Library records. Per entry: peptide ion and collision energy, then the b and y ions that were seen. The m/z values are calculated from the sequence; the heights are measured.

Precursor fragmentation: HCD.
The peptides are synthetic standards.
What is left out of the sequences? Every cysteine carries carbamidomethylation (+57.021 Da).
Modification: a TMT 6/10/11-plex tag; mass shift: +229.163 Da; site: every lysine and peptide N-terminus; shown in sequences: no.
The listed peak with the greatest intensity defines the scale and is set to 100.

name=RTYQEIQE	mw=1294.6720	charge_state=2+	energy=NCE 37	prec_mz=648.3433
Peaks
{148.060, 5} [y1]
{276.119, 10} [y2]
{386.271, 3} [b1]
{389.724, 9} [b4 2+]
{454.245, 100} [b5 2+]
{510.787, 25} [b6 2+]
{574.817, 45} [b7 2+]
{650.382, 3} [b3]
{778.441, 6} [b4]
{907.484, 35} [b5]
{1020.568, 13} [b6]

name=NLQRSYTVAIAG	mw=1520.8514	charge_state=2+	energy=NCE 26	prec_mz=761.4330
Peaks
{147.076, 3} [y2]
{260.160, 3} [y3]
{344.213, 2} [b1]
{496.280, 1} [b6 2+]
{546.804, 6} [b7 2+]
{585.356, 1} [b3]
{596.338, 19} [b8 2+]
{631.856, 83} [b9 2+]
{688.398, 100} [b10 2+]
{723.917, 73} [b11 2+]
{828.489, 1} [b5]
{991.552, 2} [b6]
{1065.569, 1} [y10]
{1092.600, 2} [b7]
{1178.653, 2} [y11]
{1191.668, 6} [b8]
{1262.705, 11} [b9]
{1375.790, 2} [b10]

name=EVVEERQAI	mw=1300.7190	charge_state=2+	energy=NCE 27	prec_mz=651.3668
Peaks
{203.139, 7} [y2]
{359.213, 25} [b1]
{458.281, 28} [b2]
{486.272, 50} [b6 2+]
{487.299, 35} [y4]
{550.301, 16} [b7 2+]
{557.350, 24} [b3]
{585.819, 28} [b8 2+]
{616.341, 100} [y5]
{686.392, 97} [b4]
{745.384, 8} [y6]
{815.435, 24} [b5]
{844.452, 16} [y7]
{943.521, 22} [y8]

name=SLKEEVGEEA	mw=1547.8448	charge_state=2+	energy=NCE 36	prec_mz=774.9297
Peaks
{219.098, 3} [y2]
{317.202, 15} [b1]
{430.286, 9} [b2]
{504.230, 1} [y5]
{523.318, 100} [b5 2+]
{572.853, 41} [b6 2+]
{601.363, 29} [b7 2+]
{665.885, 67} [b8 2+]
{730.406, 47} [b9 2+]
{787.544, 3} [b3]
{916.587, 2} [b4]
{1045.629, 6} [b5]
{1119.573, 4} [y8]
{1144.698, 2} [b6]
{1201.719, 2} [b7]
{1232.657, 3} [y9]
{1330.762, 1} [b8]

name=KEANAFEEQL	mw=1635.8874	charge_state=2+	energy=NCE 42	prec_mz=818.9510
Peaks
{132.102, 11} [y1]
{260.160, 4} [y2]
{486.798, 100} [b5 2+]
{560.332, 47} [b6 2+]
{587.428, 15} [b1]
{624.853, 40} [b7 2+]
{689.374, 12} [b8 2+]
{716.471, 11} [b2]
{787.508, 7} [b3]
{901.551, 24} [b4]
{972.588, 12} [b5]
{1119.656, 6} [b6]
{1248.699, 6} [b7]
{1377.741, 1} [b8]